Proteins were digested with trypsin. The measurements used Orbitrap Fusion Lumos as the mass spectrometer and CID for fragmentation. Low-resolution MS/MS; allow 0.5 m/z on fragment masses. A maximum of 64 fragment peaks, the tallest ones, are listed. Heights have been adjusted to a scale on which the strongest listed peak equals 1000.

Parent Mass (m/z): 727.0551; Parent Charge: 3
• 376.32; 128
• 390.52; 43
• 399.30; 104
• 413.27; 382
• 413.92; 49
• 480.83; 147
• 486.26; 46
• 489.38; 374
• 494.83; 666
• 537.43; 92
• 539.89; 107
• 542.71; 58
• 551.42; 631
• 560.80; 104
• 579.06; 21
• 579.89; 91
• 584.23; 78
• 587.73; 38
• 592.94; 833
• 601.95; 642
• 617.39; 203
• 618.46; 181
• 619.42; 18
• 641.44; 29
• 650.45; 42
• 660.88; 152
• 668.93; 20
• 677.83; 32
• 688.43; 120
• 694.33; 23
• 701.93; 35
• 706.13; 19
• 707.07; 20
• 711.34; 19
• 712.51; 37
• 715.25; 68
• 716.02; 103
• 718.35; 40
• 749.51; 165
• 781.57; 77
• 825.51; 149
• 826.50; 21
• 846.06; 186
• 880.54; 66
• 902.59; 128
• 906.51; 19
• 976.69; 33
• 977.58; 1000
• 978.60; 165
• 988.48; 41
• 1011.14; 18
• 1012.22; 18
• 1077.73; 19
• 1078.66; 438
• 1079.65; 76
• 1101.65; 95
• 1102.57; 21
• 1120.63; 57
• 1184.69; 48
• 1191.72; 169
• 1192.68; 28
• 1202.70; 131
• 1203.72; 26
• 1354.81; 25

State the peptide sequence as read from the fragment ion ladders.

Precursor m/z 727.0551, charge 3+, neutral mass 2178.143 Da.

y fragments, read from the C-terminus, starting with one water and one proton (19.018):
y1 376.32: +357.30 = K(+229.16)
y2 489.38: +113.06 = L/I
y3 618.46: +129.08 = E
y4 749.51: +131.05 = M
y5 880.54: +131.03 = M
y6 977.58: +97.04 = P
y7 1078.66: +101.08 = T
y8 1191.72: +113.06 = L/I
y9 1354.81: +163.09 = Y
From: last y ion; to: whole peptide (MH+); difference: 824.34 = an unassigned stretch

Here is the b series, read from the N-terminus and starting from a proton (1.007):
b? 688.43: +687.42 = a gap (could be K(+229.16) + T, after taking off the terminal +229.16, in either order)
b? 825.51: +137.08 = H
b? 988.48: +162.97 = Y
b? 1101.65: +113.17 = L/I
b? 1202.70: +101.05 = T

From these steps alone: [687.42 Da]HYLTPMMELK(tmt). Mass does not tell L from I, so L stands for either.

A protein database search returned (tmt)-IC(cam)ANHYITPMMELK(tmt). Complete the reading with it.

687.42 Da is (tmt)-IC(cam)AN, whose residues add up to 687.358.
Its calculated mass is 2178.141 Da, and the precursor gives 2178.143.

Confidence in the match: 99%
Fragment annotation: y1 +K(tmt) = 376.32; y2 +L = 489.38; y3 +E = 618.46; y4 +M = 749.51; y5 +M = 880.54; y6 +P = 977.58; y7 +T = 1078.66; y7++ = 539.89; y8 +I = 1191.72; y9 +Y = 1354.81; y9++ = 677.83; b4 = 688.43; b5 +H = 825.51; b5++ = 413.27; b6 +Y = 988.48; b6++ = 494.83; b7 +I = 1101.65; b7++ = 551.42; b8 +T = 1202.70; b8++ = 601.95; b9++ +P = 650.45; b10++ +M = 716.02; b11++ +M = 781.57; b12++ +E = 846.06; b13++ +L = 902.59; y9-H2O++ = 668.93; b8-H2O = 1184.69; b8-H2O++ = 592.94; b9-H2O++ = 641.44; b10-H2O++ = 707.07; y3 isotope = 619.42; b5 isotope = 826.50; y6 isotope = 978.60; y7 isotope = 1079.65; b7 isotope = 1102.57; y8 isotope = 1192.68; b8 isotope = 1203.72